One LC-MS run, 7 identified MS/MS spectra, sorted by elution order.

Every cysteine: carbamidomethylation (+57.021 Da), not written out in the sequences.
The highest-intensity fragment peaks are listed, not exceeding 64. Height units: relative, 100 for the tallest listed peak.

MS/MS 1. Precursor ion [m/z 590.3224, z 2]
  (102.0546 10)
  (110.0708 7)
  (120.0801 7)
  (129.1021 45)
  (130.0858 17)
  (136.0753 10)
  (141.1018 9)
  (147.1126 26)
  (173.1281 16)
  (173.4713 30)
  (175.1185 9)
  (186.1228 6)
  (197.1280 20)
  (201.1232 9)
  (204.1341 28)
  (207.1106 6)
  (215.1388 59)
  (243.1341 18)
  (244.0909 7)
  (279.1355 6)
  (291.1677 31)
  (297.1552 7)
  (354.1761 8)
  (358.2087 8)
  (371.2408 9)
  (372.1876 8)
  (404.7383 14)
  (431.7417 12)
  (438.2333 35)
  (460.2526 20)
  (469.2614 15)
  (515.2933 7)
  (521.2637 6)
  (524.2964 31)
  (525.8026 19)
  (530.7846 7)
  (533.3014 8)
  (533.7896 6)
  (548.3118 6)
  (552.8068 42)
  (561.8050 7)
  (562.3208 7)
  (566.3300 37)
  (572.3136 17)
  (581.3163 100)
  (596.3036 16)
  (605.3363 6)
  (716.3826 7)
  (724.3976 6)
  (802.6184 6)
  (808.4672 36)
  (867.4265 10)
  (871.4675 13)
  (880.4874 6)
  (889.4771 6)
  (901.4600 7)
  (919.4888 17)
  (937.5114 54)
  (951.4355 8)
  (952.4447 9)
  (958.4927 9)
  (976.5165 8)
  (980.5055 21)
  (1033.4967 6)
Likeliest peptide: ELEK[GG]KFSGK (high)
Mods: a diglycine remnant of ubiquitin on K4; Elemental formula: C52H86N14O17; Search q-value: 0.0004; Protein's organism: Mus musculus; Neutral mass: 1178.630 Da
Assignments:
  (102.0546 10) a1
  (110.0708 7) unknown
  (120.0801 7) immonium F
  (129.1021 45) y1-H2O
  (130.0858 17) y1-NH3
  (136.0753 10) unknown
  (141.1018 9) unknown
  (147.1126 26) y1
  (173.1281 16) unknown
  (173.4713 30) unknown
  (175.1185 9) unknown
  (186.1228 6) y2-H2O
  (197.1280 20) unknown
  (201.1232 9) unknown
  (204.1341 28) y2
  (207.1106 6) unknown
  (215.1388 59) a2
  (243.1341 18) b2
  (244.0909 7) unknown
  (279.1355 6) unknown
  (291.1677 31) y3
  (297.1552 7) unknown
  (354.1761 8) internal EK[GG]-H2O
  (358.2087 8) unknown
  (371.2408 9) internal K[GG]K
  (372.1876 8) internal EK[GG]
  (404.7383 14) y6++
  (431.7417 12) unknown
  (438.2333 35) y4
  (460.2526 20) y7-H2O++
  (469.2614 15) y7++
  (515.2933 7) unknown
  (521.2637 6) unknown
  (524.2964 31) unknown
  (525.8026 19) y8++
  (530.7846 7) unknown
  (533.3014 8) unknown
  (533.7896 6) unknown
  (548.3118 6) unknown
  (552.8068 42) unknown
  (561.8050 7) unknown
  (562.3208 7) unknown
  (566.3300 37) y5
  (572.3136 17) unknown
  (581.3163 100) prec-H2O++
  (596.3036 16) b4-H2O
  (605.3363 6) internal K[GG]KFS
  (716.3826 7) unknown
  (724.3976 6) b5-H2O
  (802.6184 6) unknown
  (808.4672 36) y6
  (867.4265 10) unknown
  (871.4675 13) b6-H2O
  (880.4874 6) unknown
  (889.4771 6) b6
  (901.4600 7) unknown
  (919.4888 17) unknown
  (937.5114 54) y7
  (951.4355 8) unknown
  (952.4447 9) unknown
  (958.4927 9) b7-H2O
  (976.5165 8) b7
  (980.5055 21) unknown
  (1033.4967 6) unknown

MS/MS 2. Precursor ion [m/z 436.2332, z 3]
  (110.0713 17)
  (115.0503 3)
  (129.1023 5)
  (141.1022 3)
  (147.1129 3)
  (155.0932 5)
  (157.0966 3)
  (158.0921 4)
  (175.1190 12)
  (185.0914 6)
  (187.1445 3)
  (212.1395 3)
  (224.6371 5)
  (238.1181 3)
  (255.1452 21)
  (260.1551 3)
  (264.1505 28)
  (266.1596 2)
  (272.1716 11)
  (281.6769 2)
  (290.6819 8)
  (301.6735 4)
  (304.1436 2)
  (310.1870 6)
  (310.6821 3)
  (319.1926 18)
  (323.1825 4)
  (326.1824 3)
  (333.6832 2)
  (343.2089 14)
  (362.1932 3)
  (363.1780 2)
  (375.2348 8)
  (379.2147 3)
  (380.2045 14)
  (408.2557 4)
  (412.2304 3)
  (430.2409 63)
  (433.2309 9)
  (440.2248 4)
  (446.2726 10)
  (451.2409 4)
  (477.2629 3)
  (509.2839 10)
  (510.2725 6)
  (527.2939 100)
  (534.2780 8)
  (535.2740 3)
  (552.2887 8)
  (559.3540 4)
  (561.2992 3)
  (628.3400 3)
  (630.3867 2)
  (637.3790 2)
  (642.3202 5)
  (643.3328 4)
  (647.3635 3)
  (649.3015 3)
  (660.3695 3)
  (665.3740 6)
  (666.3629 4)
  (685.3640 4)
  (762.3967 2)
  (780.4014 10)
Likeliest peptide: HK[GG]ATLDPSAPR (high)
Mods: a diglycine remnant of ubiquitin on K2; Elemental formula: C55H91N19O18; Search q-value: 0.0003; Neutral mass: 1305.678 Da
Assignments:
  (110.0713 17) immonium H
  (115.0503 3) unknown
  (129.1023 5) unknown
  (141.1022 3) unknown
  (147.1129 3) unknown
  (155.0932 5) unknown
  (157.0966 3) internal PS-CO
  (158.0921 4) y1-NH3
  (175.1190 12) y1
  (185.0914 6) internal PS
  (187.1445 3) unknown
  (212.1395 3) unknown
  (224.6371 5) unknown
  (238.1181 3) unknown
  (255.1452 21) y2-NH3
  (260.1551 3) unknown
  (264.1505 28) y5++
  (266.1596 2) unknown
  (272.1716 11) y2
  (281.6769 2) unknown
  (290.6819 8) unknown
  (301.6735 4) unknown
  (304.1436 2) unknown
  (310.1870 6) unknown
  (310.6821 3) unknown
  (319.1926 18) unknown
  (323.1825 4) unknown
  (326.1824 3) y3-NH3
  (333.6832 2) unknown
  (343.2089 14) y3
  (362.1932 3) b2-H2O
  (363.1780 2) b2-NH3
  (375.2348 8) unknown
  (379.2147 3) unknown
  (380.2045 14) b2
  (408.2557 4) unknown
  (412.2304 3) y4-H2O
  (430.2409 63) y4
  (433.2309 9) b3-H2O
  (440.2248 4) unknown
  (446.2726 10) unknown
  (451.2409 4) b3
  (477.2629 3) unknown
  (509.2839 10) y5-H2O
  (510.2725 6) y5-NH3
  (527.2939 100) y5
  (534.2780 8) b4-H2O
  (535.2740 3) unknown
  (552.2887 8) b4
  (559.3540 4) unknown
  (561.2992 3) unknown
  (628.3400 3) unknown
  (630.3867 2) unknown
  (637.3790 2) a5
  (642.3202 5) y6
  (643.3328 4) unknown
  (647.3635 3) b5-H2O
  (649.3015 3) unknown
  (660.3695 3) unknown
  (665.3740 6) b5
  (666.3629 4) unknown
  (685.3640 4) unknown
  (762.3967 2) b6-H2O
  (780.4014 10) b6

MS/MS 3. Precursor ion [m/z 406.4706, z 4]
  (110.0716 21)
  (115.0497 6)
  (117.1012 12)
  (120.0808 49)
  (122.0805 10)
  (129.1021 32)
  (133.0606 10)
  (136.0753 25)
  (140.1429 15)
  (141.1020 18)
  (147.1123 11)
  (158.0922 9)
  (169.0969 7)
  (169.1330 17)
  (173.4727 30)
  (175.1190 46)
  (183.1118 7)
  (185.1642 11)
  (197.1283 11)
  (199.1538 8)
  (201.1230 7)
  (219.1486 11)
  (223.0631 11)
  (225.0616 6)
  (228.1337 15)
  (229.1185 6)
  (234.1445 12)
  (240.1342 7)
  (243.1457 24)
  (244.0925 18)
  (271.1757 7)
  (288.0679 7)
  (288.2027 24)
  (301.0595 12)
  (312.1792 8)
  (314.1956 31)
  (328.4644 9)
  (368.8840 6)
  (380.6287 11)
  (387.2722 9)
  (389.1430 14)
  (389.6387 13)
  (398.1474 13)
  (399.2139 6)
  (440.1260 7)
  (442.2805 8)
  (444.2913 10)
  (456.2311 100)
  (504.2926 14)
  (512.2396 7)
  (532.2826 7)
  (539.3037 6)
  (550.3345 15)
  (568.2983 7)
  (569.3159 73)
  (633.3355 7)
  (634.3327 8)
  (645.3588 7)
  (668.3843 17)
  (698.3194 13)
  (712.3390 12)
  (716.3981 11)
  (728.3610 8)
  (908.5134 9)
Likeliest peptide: VQK[GG]EIDQVIGSHR (high)
Mods: a diglycine remnant of ubiquitin on K3; Elemental formula: C68H115N23O23; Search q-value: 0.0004; Neutral mass: 1621.853 Da
Assignments:
  (110.0716 21) immonium H
  (115.0497 6) unknown
  (117.1012 12) unknown
  (120.0808 49) unknown
  (122.0805 10) unknown
  (129.1021 32) unknown
  (133.0606 10) unknown
  (136.0753 25) unknown
  (140.1429 15) unknown
  (141.1020 18) unknown
  (147.1123 11) unknown
  (158.0922 9) y1-NH3
  (169.0969 7) unknown
  (169.1330 17) unknown
  (173.4727 30) unknown
  (175.1190 46) y1
  (183.1118 7) unknown
  (185.1642 11) unknown
  (197.1283 11) unknown
  (199.1538 8) unknown
  (201.1230 7) unknown
  (219.1486 11) unknown
  (223.0631 11) unknown
  (225.0616 6) unknown
  (228.1337 15) b2
  (229.1185 6) unknown
  (234.1445 12) unknown
  (240.1342 7) unknown
  (243.1457 24) unknown
  (244.0925 18) unknown
  (271.1757 7) unknown
  (288.0679 7) unknown
  (288.2027 24) unknown
  (301.0595 12) unknown
  (312.1792 8) y2
  (314.1956 31) unknown
  (328.4644 9) unknown
  (368.8840 6) unknown
  (380.6287 11) unknown
  (387.2722 9) unknown
  (389.1430 14) unknown
  (389.6387 13) unknown
  (398.1474 13) unknown
  (399.2139 6) y3
  (440.1260 7) unknown
  (442.2805 8) a3
  (444.2913 10) unknown
  (456.2311 100) y4
  (504.2926 14) unknown
  (512.2396 7) unknown
  (532.2826 7) unknown
  (539.3037 6) unknown
  (550.3345 15) unknown
  (568.2983 7) y10-H2O++
  (569.3159 73) y5
  (633.3355 7) unknown
  (634.3327 8) unknown
  (645.3588 7) unknown
  (668.3843 17) y6
  (698.3194 13) unknown
  (712.3390 12) unknown
  (716.3981 11) unknown
  (728.3610 8) unknown
  (908.5134 9) unknown

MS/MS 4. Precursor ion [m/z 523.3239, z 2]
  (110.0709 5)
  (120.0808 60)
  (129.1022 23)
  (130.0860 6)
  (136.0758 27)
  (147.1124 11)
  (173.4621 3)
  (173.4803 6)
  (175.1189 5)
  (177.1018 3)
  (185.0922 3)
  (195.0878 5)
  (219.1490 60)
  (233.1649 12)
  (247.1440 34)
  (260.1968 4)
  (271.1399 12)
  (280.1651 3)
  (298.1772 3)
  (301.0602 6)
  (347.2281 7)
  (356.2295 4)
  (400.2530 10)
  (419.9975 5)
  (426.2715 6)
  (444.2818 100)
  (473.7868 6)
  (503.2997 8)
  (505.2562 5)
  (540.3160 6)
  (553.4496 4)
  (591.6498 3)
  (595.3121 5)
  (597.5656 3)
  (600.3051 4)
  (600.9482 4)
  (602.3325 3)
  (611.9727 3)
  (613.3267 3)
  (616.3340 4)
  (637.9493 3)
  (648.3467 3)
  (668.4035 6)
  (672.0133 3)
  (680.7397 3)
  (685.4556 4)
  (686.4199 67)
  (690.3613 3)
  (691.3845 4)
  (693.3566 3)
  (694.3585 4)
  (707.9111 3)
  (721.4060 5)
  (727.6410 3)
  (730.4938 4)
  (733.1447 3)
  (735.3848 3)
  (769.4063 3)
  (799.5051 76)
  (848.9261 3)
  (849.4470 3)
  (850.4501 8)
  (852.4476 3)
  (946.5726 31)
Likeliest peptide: VFIK[GG]PSIK (high)
Mods: a diglycine remnant of ubiquitin on K4; Elemental formula: C50H84N12O12; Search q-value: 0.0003; Protein's organism: Mus musculus; Neutral mass: 1044.633 Da
Assignments:
  (110.0709 5) unknown
  (120.0808 60) immonium F
  (129.1022 23) y1-H2O
  (130.0860 6) y1-NH3
  (136.0758 27) unknown
  (147.1124 11) y1
  (173.4621 3) unknown
  (173.4803 6) unknown
  (175.1189 5) unknown
  (177.1018 3) unknown
  (185.0922 3) internal PS
  (195.0878 5) unknown
  (219.1490 60) a2
  (233.1649 12) unknown
  (247.1440 34) b2
  (260.1968 4) y2
  (271.1399 12) unknown
  (280.1651 3) internal PSI-H2O
  (298.1772 3) internal PSI
  (301.0602 6) unknown
  (347.2281 7) y3
  (356.2295 4) internal IK[GG]
  (400.2530 10) y6++
  (419.9975 5) unknown
  (426.2715 6) y4-H2O
  (444.2818 100) y4
  (473.7868 6) y7++
  (503.2997 8) internal FIK[GG]
  (505.2562 5) unknown
  (540.3160 6) internal IK[GG]PS
  (553.4496 4) unknown
  (591.6498 3) unknown
  (595.3121 5) unknown
  (597.5656 3) unknown
  (600.3051 4) unknown
  (600.9482 4) unknown
  (602.3325 3) unknown
  (611.9727 3) unknown
  (613.3267 3) unknown
  (616.3340 4) unknown
  (637.9493 3) unknown
  (648.3467 3) unknown
  (668.4035 6) y5-H2O
  (672.0133 3) unknown
  (680.7397 3) unknown
  (685.4556 4) unknown
  (686.4199 67) y5
  (690.3613 3) unknown
  (691.3845 4) unknown
  (693.3566 3) unknown
  (694.3585 4) unknown
  (707.9111 3) unknown
  (721.4060 5) unknown
  (727.6410 3) unknown
  (730.4938 4) unknown
  (733.1447 3) unknown
  (735.3848 3) unknown
  (769.4063 3) unknown
  (799.5051 76) y6
  (848.9261 3) unknown
  (849.4470 3) unknown
  (850.4501 8) unknown
  (852.4476 3) unknown
  (946.5726 31) y7

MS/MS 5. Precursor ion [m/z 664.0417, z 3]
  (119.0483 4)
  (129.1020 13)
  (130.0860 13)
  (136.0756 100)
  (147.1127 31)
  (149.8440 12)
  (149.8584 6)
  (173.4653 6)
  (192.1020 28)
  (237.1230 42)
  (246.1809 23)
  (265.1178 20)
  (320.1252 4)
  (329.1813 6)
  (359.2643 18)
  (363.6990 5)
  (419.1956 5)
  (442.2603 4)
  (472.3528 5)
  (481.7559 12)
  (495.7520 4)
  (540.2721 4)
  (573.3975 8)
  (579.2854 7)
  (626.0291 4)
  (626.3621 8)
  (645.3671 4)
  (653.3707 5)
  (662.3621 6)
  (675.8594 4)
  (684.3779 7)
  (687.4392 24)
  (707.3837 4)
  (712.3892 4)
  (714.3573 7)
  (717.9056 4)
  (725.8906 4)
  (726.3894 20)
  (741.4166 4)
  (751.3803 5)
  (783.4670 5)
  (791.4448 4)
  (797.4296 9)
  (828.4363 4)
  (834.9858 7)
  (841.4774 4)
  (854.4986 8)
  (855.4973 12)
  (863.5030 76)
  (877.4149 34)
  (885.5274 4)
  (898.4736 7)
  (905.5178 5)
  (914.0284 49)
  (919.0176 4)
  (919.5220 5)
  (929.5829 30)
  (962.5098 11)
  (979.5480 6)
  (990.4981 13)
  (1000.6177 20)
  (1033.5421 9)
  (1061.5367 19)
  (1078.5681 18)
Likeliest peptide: YTGTRPSNLAK[GG]NTILVK (high)
Mods: a diglycine remnant of ubiquitin on K11; Elemental formula: C87H148N26O27; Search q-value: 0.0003; Neutral mass: 1989.103 Da
Assignments:
  (119.0483 4) unknown
  (129.1020 13) y1-H2O
  (130.0860 13) y1-NH3
  (136.0756 100) immonium Y
  (147.1127 31) y1
  (149.8440 12) unknown
  (149.8584 6) unknown
  (173.4653 6) unknown
  (192.1020 28) unknown
  (237.1230 42) a2
  (246.1809 23) y2
  (265.1178 20) b2
  (320.1252 4) unknown
  (329.1813 6) internal NTI
  (359.2643 18) y3
  (363.6990 5) unknown
  (419.1956 5) unknown
  (442.2603 4) unknown
  (472.3528 5) y4
  (481.7559 12) unknown
  (495.7520 4) b9++
  (540.2721 4) unknown
  (573.3975 8) y5
  (579.2854 7) b5
  (626.0291 4) unknown
  (626.3621 8) unknown
  (645.3671 4) unknown
  (653.3707 5) unknown
  (662.3621 6) unknown
  (675.8594 4) unknown
  (684.3779 7) unknown
  (687.4392 24) y6
  (707.3837 4) unknown
  (712.3892 4) unknown
  (714.3573 7) unknown
  (717.9056 4) unknown
  (725.8906 4) unknown
  (726.3894 20) unknown
  (741.4166 4) unknown
  (751.3803 5) b13-NH3++
  (783.4670 5) unknown
  (791.4448 4) unknown
  (797.4296 9) unknown
  (828.4363 4) unknown
  (834.9858 7) y14++
  (841.4774 4) unknown
  (854.4986 8) y15-H2O++
  (855.4973 12) unknown
  (863.5030 76) y15++
  (877.4149 34) b8
  (885.5274 4) unknown
  (898.4736 7) unknown
  (905.5178 5) y16-NH3++
  (914.0284 49) y16++
  (919.0176 4) unknown
  (919.5220 5) unknown
  (929.5829 30) y7
  (962.5098 11) a9
  (979.5480 6) unknown
  (990.4981 13) b9
  (1000.6177 20) y8
  (1033.5421 9) a10
  (1061.5367 19) b10
  (1078.5681 18) unknown

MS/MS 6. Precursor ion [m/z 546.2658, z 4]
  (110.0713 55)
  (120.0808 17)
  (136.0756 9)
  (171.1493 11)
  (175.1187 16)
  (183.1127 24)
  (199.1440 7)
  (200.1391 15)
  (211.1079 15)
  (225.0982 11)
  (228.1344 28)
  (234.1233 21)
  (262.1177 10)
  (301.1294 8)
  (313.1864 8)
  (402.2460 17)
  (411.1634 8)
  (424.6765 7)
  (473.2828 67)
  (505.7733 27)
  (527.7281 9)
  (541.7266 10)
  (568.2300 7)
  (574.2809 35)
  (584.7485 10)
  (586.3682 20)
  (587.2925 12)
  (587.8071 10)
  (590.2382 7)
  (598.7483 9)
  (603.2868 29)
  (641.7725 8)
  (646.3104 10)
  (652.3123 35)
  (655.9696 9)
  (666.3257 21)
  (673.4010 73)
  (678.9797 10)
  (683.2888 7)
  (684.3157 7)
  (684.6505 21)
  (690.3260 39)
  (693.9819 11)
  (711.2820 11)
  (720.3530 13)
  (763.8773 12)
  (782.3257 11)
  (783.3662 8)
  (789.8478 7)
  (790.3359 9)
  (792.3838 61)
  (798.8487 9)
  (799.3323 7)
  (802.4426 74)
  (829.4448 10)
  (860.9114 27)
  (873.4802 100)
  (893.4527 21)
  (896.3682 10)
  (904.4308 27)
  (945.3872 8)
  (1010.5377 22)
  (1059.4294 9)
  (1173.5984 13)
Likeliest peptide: LNFSHGSHEYHAESIANIR (high)
Mods: none; Elemental formula: C95H140N30O30; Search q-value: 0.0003; Protein's organism: Mus musculus; Neutral mass: 2181.034 Da
Assignments:
  (110.0713 55) immonium H
  (120.0808 17) immonium F
  (136.0756 9) immonium Y
  (171.1493 11) unknown
  (175.1187 16) y1
  (183.1127 24) unknown
  (199.1440 7) unknown
  (200.1391 15) a2
  (211.1079 15) b2-NH3
  (225.0982 11) internal SH
  (228.1344 28) b2
  (234.1233 21) internal NF-CO
  (262.1177 10) internal NF
  (301.1294 8) internal YH
  (313.1864 8) unknown
  (402.2460 17) y3
  (411.1634 8) internal GSHE
  (424.6765 7) unknown
  (473.2828 67) y4
  (505.7733 27) y9++
  (527.7281 9) unknown
  (541.7266 10) unknown
  (568.2300 7) unknown
  (574.2809 35) y15+++
  (584.7485 10) unknown
  (586.3682 20) y5
  (587.2925 12) unknown
  (587.8071 10) unknown
  (590.2382 7) unknown
  (598.7483 9) unknown
  (603.2868 29) y16+++
  (641.7725 8) unknown
  (646.3104 10) unknown
  (652.3123 35) y17+++
  (655.9696 9) unknown
  (666.3257 21) unknown
  (673.4010 73) y6
  (678.9797 10) unknown
  (683.2888 7) unknown
  (684.3157 7) unknown
  (684.6505 21) unknown
  (690.3260 39) y18+++
  (693.9819 11) unknown
  (711.2820 11) unknown
  (720.3530 13) y12++
  (763.8773 12) y13++
  (782.3257 11) unknown
  (783.3662 8) unknown
  (789.8478 7) b14-H2O++
  (790.3359 9) b14-NH3++
  (792.3838 61) y14++
  (798.8487 9) b14++
  (799.3323 7) unknown
  (802.4426 74) y7
  (829.4448 10) unknown
  (860.9114 27) y15++
  (873.4802 100) y8
  (893.4527 21) unknown
  (896.3682 10) unknown
  (904.4308 27) y16++
  (945.3872 8) unknown
  (1010.5377 22) y9
  (1059.4294 9) unknown
  (1173.5984 13) y10

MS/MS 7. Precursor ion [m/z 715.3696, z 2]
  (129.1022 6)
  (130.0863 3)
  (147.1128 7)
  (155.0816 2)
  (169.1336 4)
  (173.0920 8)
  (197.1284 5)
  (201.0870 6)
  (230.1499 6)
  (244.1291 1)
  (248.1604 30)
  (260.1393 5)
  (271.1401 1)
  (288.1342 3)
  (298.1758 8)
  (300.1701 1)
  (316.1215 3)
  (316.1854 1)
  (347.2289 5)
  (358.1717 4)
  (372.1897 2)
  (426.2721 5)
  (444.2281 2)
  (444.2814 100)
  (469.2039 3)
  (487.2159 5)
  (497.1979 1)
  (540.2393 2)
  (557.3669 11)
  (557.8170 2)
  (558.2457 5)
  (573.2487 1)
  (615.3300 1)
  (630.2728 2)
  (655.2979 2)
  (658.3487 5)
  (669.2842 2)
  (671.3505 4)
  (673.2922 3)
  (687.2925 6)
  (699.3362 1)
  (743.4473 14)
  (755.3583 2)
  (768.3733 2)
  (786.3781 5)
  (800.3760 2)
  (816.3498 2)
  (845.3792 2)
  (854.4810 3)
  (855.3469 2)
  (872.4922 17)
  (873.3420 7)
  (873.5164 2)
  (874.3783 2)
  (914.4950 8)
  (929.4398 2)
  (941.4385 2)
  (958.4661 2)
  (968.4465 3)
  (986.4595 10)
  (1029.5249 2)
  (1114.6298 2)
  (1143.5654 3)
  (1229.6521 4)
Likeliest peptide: AEDK[GG]EWIPVTK (high)
Mods: a diglycine remnant of ubiquitin on K4; Elemental formula: C64H100N16O21; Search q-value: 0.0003; Protein's organism: Mus musculus; Neutral mass: 1428.725 Da
Assignments:
  (129.1022 6) y1-H2O
  (130.0863 3) y1-NH3
  (147.1128 7) y1
  (155.0816 2) unknown
  (169.1336 4) internal PV-CO
  (173.0920 8) a2
  (197.1284 5) internal PV
  (201.0870 6) b2
  (230.1499 6) y2-H2O
  (244.1291 1) unknown
  (248.1604 30) y2
  (260.1393 5) unknown
  (271.1401 1) unknown
  (288.1342 3) unknown
  (298.1758 8) internal PVT
  (300.1701 1) internal WI
  (316.1215 3) unknown
  (316.1854 1) unknown
  (347.2289 5) y3
  (358.1717 4) internal DK[GG]
  (372.1897 2) internal K[GG]E
  (426.2721 5) y4-H2O
  (444.2281 2) unknown
  (444.2814 100) y4
  (469.2039 3) internal EDK[GG]-H2O
  (487.2159 5) internal EDK[GG]
  (497.1979 1) unknown
  (540.2393 2) b4-H2O
  (557.3669 11) y5
  (557.8170 2) y8++
  (558.2457 5) unknown
  (573.2487 1) unknown
  (615.3300 1) y9++
  (630.2728 2) unknown
  (655.2979 2) unknown
  (658.3487 5) unknown
  (669.2842 2) b5-H2O
  (671.3505 4) internal K[GG]EWI
  (673.2922 3) internal DK[GG]EW
  (687.2925 6) b5
  (699.3362 1) unknown
  (743.4473 14) y6
  (755.3583 2) unknown
  (768.3733 2) unknown
  (786.3781 5) unknown
  (800.3760 2) unknown
  (816.3498 2) unknown
  (845.3792 2) unknown
  (854.4810 3) y7-H2O
  (855.3469 2) unknown
  (872.4922 17) y7
  (873.3420 7) unknown
  (873.5164 2) unknown
  (874.3783 2) unknown
  (914.4950 8) unknown
  (929.4398 2) unknown
  (941.4385 2) unknown
  (958.4661 2) a7
  (968.4465 3) b7-H2O
  (986.4595 10) b7
  (1029.5249 2) unknown
  (1114.6298 2) y8
  (1143.5654 3) unknown
  (1229.6521 4) y9

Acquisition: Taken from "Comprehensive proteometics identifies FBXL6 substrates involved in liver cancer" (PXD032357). The sample was prepared from Mus musculus. The sample: material: liver tissue; health: normal tissue. The proteins underwent trypsin digestion. The mass spectrometer used was Orbitrap Fusion, with HCD as the fragmentation method.